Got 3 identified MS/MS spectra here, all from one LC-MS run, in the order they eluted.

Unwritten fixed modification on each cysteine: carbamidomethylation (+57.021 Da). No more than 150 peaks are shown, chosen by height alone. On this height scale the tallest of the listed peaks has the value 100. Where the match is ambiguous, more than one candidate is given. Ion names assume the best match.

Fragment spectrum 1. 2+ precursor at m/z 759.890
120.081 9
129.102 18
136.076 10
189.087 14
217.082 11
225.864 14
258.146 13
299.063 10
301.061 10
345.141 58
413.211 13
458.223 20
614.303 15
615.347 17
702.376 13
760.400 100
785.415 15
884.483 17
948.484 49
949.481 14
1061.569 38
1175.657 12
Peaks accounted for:
615.35 → y6
702.38 → y7
948.48 → y9
1061.57 → y10
217.08 → b2
345.14 → b3
458.22 → b4
129.10 → y1-H2O
258.15 → y2-NH3
785.42 → y8-CH4SO
884.48 → y9-CH4SO
189.09 → a2
949.48 → y9 iso1
Rank 1: SEQLIVM(ox)SPSGVQK
Probability correct: 90%
Could also be: none in contention
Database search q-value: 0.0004 | Residues whose order the peaks leave open: S1-E2, V6-M7, P9-K14

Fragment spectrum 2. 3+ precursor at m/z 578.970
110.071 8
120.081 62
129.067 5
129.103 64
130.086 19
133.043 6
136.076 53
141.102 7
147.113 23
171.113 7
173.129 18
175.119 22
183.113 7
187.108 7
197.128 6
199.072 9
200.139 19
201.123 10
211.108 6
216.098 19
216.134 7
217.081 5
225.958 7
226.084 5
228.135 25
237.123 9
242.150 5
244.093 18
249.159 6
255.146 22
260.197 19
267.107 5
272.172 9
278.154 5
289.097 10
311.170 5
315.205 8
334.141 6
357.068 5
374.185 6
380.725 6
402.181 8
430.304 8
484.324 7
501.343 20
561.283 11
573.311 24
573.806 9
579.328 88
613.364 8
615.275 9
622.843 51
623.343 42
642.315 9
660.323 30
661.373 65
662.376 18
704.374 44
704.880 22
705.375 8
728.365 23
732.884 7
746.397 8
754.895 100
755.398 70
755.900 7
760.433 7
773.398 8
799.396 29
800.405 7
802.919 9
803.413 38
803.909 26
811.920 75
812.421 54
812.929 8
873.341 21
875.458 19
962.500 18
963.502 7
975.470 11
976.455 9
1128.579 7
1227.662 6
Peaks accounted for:
147.11 → y1
260.20 → y2
430.30 → y4
501.34 → y5
661.37 → y6
760.43 → y7
380.73 → y7(2+)
875.46 → y8
962.50 → y9
216.13 → b2
315.21 → b3
660.32 → b6
773.40 → b7
975.47 → b9
129.10 → y1-H2O
130.09 → y1-NH3
484.32 → y5-NH3
642.32 → b6-H2O
242.15 → internal AGI
289.10 → internal CAG
402.18 → internal CAGI
133.04 → C(cam) immonium
662.38 → y6 iso1
963.50 → y9 iso1
Rank 1: SKVESELSDVCAGILK
Probability correct: 99%
Could also be: none in contention
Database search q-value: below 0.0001 | Residues whose order the peaks leave open: S1-K2, E4-E6, G13-I14

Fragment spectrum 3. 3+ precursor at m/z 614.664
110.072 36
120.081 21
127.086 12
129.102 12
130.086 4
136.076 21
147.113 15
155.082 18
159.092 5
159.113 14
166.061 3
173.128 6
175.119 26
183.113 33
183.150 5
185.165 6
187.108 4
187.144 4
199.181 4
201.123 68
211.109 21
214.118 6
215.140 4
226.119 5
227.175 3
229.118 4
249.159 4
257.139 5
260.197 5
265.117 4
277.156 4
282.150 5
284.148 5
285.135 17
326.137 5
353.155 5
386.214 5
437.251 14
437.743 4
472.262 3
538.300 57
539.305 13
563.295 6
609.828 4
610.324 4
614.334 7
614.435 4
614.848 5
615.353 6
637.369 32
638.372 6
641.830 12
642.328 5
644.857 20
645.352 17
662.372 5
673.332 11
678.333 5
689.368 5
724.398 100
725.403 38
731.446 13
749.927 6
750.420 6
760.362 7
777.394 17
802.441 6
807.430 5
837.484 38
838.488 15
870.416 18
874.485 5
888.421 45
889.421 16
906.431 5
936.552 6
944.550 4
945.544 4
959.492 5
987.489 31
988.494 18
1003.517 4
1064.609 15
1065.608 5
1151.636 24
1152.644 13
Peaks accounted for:
175.12 → y1
437.25 → y3
538.30 → y4
637.37 → y5
724.40 → y6
837.48 → y7
936.55 → y8
1064.61 → y9
1151.64 → y10
644.86 → y11(2+)
749.93 → y13(2+)
807.43 → y14(2+)
229.12 → b2
906.43 → b8
211.11 → b2-H2O
326.14 → b3-H2O
673.33 → b6-H2O
760.36 → b7-H2O
888.42 → b8-H2O
987.49 → b9-H2O
201.12 → a2
159.11 → internal SV-CO
187.11 → internal SV
265.12 → internal TY
353.16 → internal HSQ
563.30 → internal PLHSQ
110.07 → H immonium
136.08 → Y immonium
539.31 → y4 iso1
638.37 → y5 iso1
645.35 → y11(2+) iso1
725.40 → y6 iso1
838.49 → y7 iso1
889.42 → b8-H2O iso1
988.49 → b9-H2O iso1
1065.61 → y9 iso1
1152.64 → y10 iso1
Rank 1: EVDPLHSQVLSVTYVR
Probability correct: 99%
Could also be: none in contention
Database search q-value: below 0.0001 | Residues whose order the peaks leave open: E1-V2, P4-L5, Y14-V15

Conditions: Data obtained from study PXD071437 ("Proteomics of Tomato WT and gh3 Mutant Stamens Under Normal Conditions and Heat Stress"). Origin (species): Solanum lycopersicum. Proteomes of tomato Micro-Tom wild type and gh3 mutant stamens are compared. Stamens from 10 mm buds were sampled under normal conditions and after 5 days of heat stress. The design tests genotype and heat effects. Sample details: strain: Micro-Tom; material: stamens from 10 mm floral buds. The enzyme used for digestion was trypsin. Note that the instrument was Q Exactive.